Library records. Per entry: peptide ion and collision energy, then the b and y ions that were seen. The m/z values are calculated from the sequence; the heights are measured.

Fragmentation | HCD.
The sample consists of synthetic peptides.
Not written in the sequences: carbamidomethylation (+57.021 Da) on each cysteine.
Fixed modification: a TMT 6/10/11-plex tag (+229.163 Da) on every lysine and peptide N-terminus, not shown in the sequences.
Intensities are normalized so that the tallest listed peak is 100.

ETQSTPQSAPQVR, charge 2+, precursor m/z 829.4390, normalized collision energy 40
175.1190 99 y1+
274.1874 11 y2+
359.2128 87 b1+
402.2459 3 y3+
441.7432 1 y8++
460.2605 44 b2+
499.2987 65 y4+
570.3358 27 y5+
588.3190 56 b3+
657.3679 34 y6+
675.3511 60 b4+
776.3987 100 b5+
785.4265 7 y7+
882.4792 94 y8+
983.5269 18 y9+
1001.5101 17 b7+
1070.5588 39 y10+
1088.5421 21 b8+
1159.5792 15 b9+
1198.6174 17 y11+
1256.6320 4 b10+
1299.6652 36 y12+
1384.6906 4 b11+
1483.7590 10 b12+

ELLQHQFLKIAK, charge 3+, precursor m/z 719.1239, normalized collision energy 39
359.2128 100 b1+
376.2757 60 y1+
425.7528 7 b5++
447.3128 47 y2+
472.2969 84 b2+
489.7821 14 b6++
560.3969 32 y3+
585.3809 59 b3+
589.4073 5 y6++
653.4366 5 y7++
713.4395 100 b4+
721.9660 11 y8++
798.4873 10 b9++
842.5374 9 y10++
850.4984 23 b5+
917.6548 14 y4+
978.5570 23 b6+
1030.7389 8 y5+
1125.6254 15 b7+
1177.8073 12 y6+
1238.7095 10 b8+

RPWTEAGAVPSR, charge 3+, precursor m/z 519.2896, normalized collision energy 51
175.1190 100 y1+
180.1055 5 y3++
193.6393 7 b1++
242.1657 2 b2++
262.1510 11 y2+
335.2053 3 b3++
359.2037 59 y3+
385.7292 5 b4++
386.2713 20 b1+
450.2505 43 b5++
458.2722 11 y4+
485.7690 19 b6++
514.2798 48 b7++
529.3093 9 y5+
549.7983 7 b8++
586.3307 27 y6+
657.3679 27 y7+
770.4510 2 b4+
786.4105 10 y8+
887.4581 9 y9+
899.4937 9 b5+
970.5308 4 b6+
1027.5522 18 b7+
1073.5375 3 y10+
1098.5894 4 b8+

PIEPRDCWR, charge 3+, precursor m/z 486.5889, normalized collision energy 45
175.1190 100 y1+
327.2230 11 b1+
361.1983 17 y2+
396.6821 5 y5++
411.7554 2 b5++
440.3070 66 b2+
445.2085 52 y6++
469.2689 8 b6++
521.2289 66 y3+
569.3496 37 b3+
636.2559 41 y4+
889.4097 2 y6+

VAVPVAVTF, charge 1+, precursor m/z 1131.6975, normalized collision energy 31
267.1339 2 y2+
329.2386 11 b1+
400.2757 57 b2+
499.3441 100 b3+
596.3969 4 b4+
633.3607 7 y6+
695.4653 16 b5+
766.5024 21 b6+
865.5709 13 b7+
966.6185 4 b8+

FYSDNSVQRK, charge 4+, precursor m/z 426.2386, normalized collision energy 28
266.6920 1 y2++
330.7213 3 y3++
376.2757 3 y1+
380.2556 6 y4++
388.2174 3 y8+++
423.7716 15 y5++
480.7930 48 y6++
538.3065 23 y7++
540.3019 27 b2+
581.8225 100 y8++

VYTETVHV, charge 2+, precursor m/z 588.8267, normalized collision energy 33
255.1452 100 y2+
329.2386 8 b1+
354.2136 7 y3+
455.2613 3 y4+
492.3019 4 b2+
530.2872 28 b7++
593.3496 6 b3+
722.3922 24 b4+
823.4399 68 b5+
922.5083 70 b6+

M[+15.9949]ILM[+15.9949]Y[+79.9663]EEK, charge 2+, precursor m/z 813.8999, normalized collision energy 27
376.2757 88 y1+
377.2056 70 b1+
490.2897 100 b2+
505.3183 53 y2+
603.3737 54 b3+
634.3609 18 y3+
750.4091 35 b4+
877.3906 31 y4+
1024.4260 49 y5+
1122.4814 25 b6+
1137.5100 78 y6+
1250.5941 44 y7+
1251.5239 23 b7+

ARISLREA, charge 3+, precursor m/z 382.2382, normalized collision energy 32
219.0975 2 y2+
229.1579 50 b2++
244.6450 2 y4++
285.6999 4 b3++
288.1610 2 y5++
301.2073 21 b1+
329.2159 29 b4++
375.1987 22 y3+
385.7579 30 b5++
422.7536 10 y7++
488.2827 43 y4+
575.3148 100 y5+
657.4245 2 b4+
688.3988 27 y6+
770.5086 3 b5+

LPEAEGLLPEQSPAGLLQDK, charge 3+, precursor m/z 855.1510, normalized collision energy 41
343.2543 63 b1+
376.2757 69 y1+
440.3070 2 b2+
491.3027 34 y2+
535.8240 5 y8++
619.3613 45 y3+
640.3867 23 b4+
732.4453 40 y4+
769.4293 24 b5+
826.4508 100 b6+
845.5294 9 y5+
902.5508 22 y6+
939.5349 75 b7+
973.5880 10 y7+
1052.6189 36 b8+
1070.6407 32 y8+
1157.6727 8 y9+
1278.7142 2 b10+
1285.7313 1 y10+
1511.8267 2 y12+

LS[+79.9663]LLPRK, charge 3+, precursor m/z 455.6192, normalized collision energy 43
266.6920 4 y2++
315.2184 65 y3++
343.2543 54 b1+
371.7605 18 y4++
376.2757 100 y1+
428.3025 13 y5++
510.2526 5 b2+
532.3768 2 y2+
629.4296 6 y3+
742.5137 2 y4+

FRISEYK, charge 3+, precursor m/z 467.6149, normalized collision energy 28
267.1735 36 b2++
270.1732 11 y2++
323.7155 3 b3++
334.6945 1 y3++
367.2315 7 b4++
376.2757 68 y1+
377.2386 5 b1+
431.7528 38 b5++
512.8030 4 y6++
513.2845 9 b6++
533.3397 2 b2+
539.3391 100 y2+
668.3817 30 y3+
733.4558 1 b4+
755.4137 35 y4+
862.4984 5 b5+
868.4977 13 y5+
1025.5618 3 b6+